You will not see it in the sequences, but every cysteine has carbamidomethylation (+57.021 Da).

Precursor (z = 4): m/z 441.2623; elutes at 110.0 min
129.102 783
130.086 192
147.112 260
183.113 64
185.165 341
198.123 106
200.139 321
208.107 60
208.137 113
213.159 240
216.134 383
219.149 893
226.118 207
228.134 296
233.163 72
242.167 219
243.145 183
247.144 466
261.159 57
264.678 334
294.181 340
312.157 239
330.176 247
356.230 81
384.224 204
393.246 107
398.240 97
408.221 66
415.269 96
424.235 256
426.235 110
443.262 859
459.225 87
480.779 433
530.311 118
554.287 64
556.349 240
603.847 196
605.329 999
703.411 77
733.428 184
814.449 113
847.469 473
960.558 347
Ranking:
* SKNILFVINKPDVFK (near certain, 99%)
Modified residues: none
Calculated monoisotopic mass: 1761.0189 Da
Precursor mass error: +0.7 ppm
Intensity explained: 87%
Backbone bonds with an ion: 12 of 14
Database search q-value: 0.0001
Protein: Nascent polypeptide-associated complex subunit alpha (icd-2, Q86S66)
Species: Caenorhabditis elegans
Measured neutral mass: 1761.020 Da
Residues the ladder does not order: S1-K2, P11-D12
Peak labels: 129.102 -> y1-H2O | 130.086 -> y1-NH3 | 147.112 -> y1 | 185.165 -> int(VI-CO) | 198.123 -> b2-H2O | 200.139 -> int(NI-CO) | 213.159 -> int(VI) | 216.134 -> b2 | 219.149 -> int(FV-CO) | 228.134 -> int(NI) | 233.163 -> int(LF-CO) | 243.145 -> int(KN) | 247.144 -> int(FV) | 261.159 -> int(LF) | 294.181 -> y2 | 312.157 -> int(PDV) | 330.176 -> b3 | 356.230 -> int(KNI) | 393.246 -> y3 | 415.269 -> a4 | 424.235 -> y7++ | 426.235 -> b4-NH3 | 443.262 -> b4 | 459.225 -> int(PDVF) | 480.779 -> y8++ | 530.311 -> y9++ | 556.349 -> b5 | 603.847 -> y10++ | 605.329 -> y5 | 703.411 -> b6 | 733.428 -> y6 | 847.469 -> y7 | 960.558 -> y8

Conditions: The sample was prepared from Caenorhabditis elegans. Conditions of this sample: material: whole animals, neuronal proteins labelled by TurboID; genotype: pkc-1(nj3) loss of function; pan-neuronal TurboID; time: young adult; extract: streptavidin-enriched proteins, total peptides. Protease: trypsin. Which instrument and fragmentation? Q Exactive HF and HCD.